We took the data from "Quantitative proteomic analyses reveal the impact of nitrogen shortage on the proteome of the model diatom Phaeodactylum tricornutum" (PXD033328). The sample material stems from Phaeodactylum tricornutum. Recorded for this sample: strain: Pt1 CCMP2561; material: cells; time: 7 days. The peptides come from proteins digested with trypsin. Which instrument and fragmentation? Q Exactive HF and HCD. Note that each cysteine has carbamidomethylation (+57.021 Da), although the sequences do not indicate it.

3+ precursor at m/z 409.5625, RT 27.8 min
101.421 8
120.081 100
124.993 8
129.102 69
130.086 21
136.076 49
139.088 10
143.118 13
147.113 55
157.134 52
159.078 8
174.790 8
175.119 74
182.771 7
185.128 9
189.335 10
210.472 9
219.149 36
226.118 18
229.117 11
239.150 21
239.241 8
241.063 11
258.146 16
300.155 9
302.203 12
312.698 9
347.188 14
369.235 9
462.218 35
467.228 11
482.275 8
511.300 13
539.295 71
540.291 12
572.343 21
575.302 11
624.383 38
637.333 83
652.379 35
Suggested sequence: VRPEGLLDAEK
Est. probability: 99%
Alternative assignments: none found
Formula: C53H91N15O18
Bonds covered: 6 of 10
Source protein: GAF domain-containing protein (PHATRDRAFT_10742, B7FU53)
Position in protein: 132-142
Taxon: Phaeodactylum tricornutum
Observed mass: 1225.666 Da
Annotation: 147.113 is y1+ | 347.188 is y3+ | 462.218 is y4+ | 575.302 is y5+ | 482.275 is b4+ | 539.295 is b5+ | 652.379 is b6+ | 129.102 is y1-H2O+ | 130.086 is y1-NH3+ | 258.146 is y2-H2O+ | 239.150 is b2-NH3+ | 120.081 is b2-NH3++ | 511.300 is a5+ | 624.383 is a6+ | 300.155 is int. EGL